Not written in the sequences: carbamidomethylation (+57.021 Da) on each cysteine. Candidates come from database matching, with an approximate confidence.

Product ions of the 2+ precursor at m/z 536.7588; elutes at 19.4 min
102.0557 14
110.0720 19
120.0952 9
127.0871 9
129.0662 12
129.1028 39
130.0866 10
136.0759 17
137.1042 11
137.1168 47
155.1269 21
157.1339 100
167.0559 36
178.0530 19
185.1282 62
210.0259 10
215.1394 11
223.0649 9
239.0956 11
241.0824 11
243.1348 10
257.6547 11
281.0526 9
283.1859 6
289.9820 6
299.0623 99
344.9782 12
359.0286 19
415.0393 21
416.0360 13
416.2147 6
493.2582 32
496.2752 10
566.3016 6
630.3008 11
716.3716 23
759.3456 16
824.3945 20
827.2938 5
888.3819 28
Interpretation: ALEEAM[Oxidation]EQK[Label:13C(6)15N(2)] (very high)
Precursor mass error: +3.0 ppm | Bond coverage: 5 of 8 | Neutral mass: 1071.503 Da | Order not fixed by the main ion series: A1-L2, A5-E7
Peaks accounted for: immonium E (102.0557) | y1-H2O (137.1168) | y1 (155.1269) | a2 (157.1339) | b2 (185.1282) | y2 (283.1859) | y5-CH4SO (566.3016) | y5 (630.3008) | y6 (759.3456) | y7 (888.3819)

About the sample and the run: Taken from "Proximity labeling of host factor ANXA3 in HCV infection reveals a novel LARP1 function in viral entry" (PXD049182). The proteins had been digested by trypsin. Note that the data were acquired on Q Exactive with HCD fragmentation.